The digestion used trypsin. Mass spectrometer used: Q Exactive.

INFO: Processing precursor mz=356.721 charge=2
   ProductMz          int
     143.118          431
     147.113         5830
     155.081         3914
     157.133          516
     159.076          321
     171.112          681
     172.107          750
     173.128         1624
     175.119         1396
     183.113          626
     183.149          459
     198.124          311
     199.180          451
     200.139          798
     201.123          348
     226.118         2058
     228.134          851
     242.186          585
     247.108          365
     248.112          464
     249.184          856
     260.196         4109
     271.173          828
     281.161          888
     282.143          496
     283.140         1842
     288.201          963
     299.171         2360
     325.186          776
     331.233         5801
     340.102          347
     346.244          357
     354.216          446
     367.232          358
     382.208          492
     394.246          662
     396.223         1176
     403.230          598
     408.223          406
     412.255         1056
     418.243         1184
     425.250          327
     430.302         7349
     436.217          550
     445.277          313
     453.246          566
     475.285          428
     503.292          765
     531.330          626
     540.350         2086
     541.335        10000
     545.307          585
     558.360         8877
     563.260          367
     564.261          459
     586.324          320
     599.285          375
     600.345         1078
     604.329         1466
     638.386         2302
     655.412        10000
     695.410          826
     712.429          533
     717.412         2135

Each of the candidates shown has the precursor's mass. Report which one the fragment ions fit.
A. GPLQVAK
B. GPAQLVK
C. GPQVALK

Answer: C (GPQVALK).

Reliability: 0.99
Assigned peaks: 143.118 (internal-VA-CO), 147.113 (y_1+), 155.081 (b_2+), 171.112 (internal-VA), 198.124 (internal-PQ-CO), 200.139 (internal-QV-CO), 226.118 (internal-PQ), 228.134 (internal-QV), 242.186 (y_2-H2O+), 260.196 (y_2+), 271.173 (y_5-NH3++), 283.140 (b_3+), 299.171 (internal-QVA), 325.186 (internal-PQV), 331.233 (y_3+), 354.216 (a_4+), 382.208 (b_4+), 396.223 (internal-PQVA), 412.255 (internal-QVAL), 425.250 (a_5+), 430.302 (y_4+), 436.217 (b_5-NH3+), 453.246 (b_5+), 541.335 (y_5-NH3+), 558.360 (y_5+), 638.386 (y_6-NH3+), 655.412 (y_6+), 712.429 (precursor+)